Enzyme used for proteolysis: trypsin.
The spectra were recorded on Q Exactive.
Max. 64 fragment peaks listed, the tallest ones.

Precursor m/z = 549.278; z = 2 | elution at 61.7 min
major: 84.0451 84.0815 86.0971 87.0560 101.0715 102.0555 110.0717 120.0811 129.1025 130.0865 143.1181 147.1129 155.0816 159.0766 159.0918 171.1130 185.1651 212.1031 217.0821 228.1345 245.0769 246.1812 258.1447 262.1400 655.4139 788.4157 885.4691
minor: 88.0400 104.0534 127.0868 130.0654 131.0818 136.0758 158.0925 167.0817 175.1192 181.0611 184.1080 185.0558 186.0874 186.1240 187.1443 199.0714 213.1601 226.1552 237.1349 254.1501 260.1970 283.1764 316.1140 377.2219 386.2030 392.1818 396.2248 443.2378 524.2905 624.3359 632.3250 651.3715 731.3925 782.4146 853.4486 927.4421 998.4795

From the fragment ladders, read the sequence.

The precursor ion (m/z 549.278, charge 2+) has a neutral mass of 1096.541 Da.

y series | from C-terminus | start H2O + H+ (19.018):
y1 147.1129: +128.0951 = K
y2 246.1812: +99.0683 = V
y3 377.2219: +131.0407 = M
y4 524.2905: +147.0686 = F
y? 927.4421: +403.1516 = residues left unassigned
y? 998.4795: +71.0374 = A
Spacing between the final y ion and MH+: 99.07 = V

The b ladder begins at 1.007 (a proton) and is read from the N-terminus:
b2 171.1130: +170.1057 = perhaps A + V, or G + L/I (order unknown)
b3 228.1345: +57.0215 = G

Across the two ladders, b 228.1345 to the complement of y 524.2905: 346.13 = residues left unassigned

Combined: VAG<gap 346.13>FMVK. These steps give only the mass of each gap.

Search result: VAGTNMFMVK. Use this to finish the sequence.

346.13 = TNM (calculated 346.131)
Calculated mass 1096.541 Da; observed 1096.541 Da.

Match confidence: 99%
Ion assignments: 147.1129 = y1; 246.1812 = y2; 377.2219 = y3; 524.2905 = y4; 927.4421 = y8; 998.4795 = y9; 171.1130 = b2; 228.1345 = b3; 129.1025 = y1-H2O; 130.0865 = y1-NH3; 143.1181 = a2; 84.0815 = imm(K-NH3); 87.0560 = imm(N); 104.0534 = imm(M); 120.0811 = imm(F)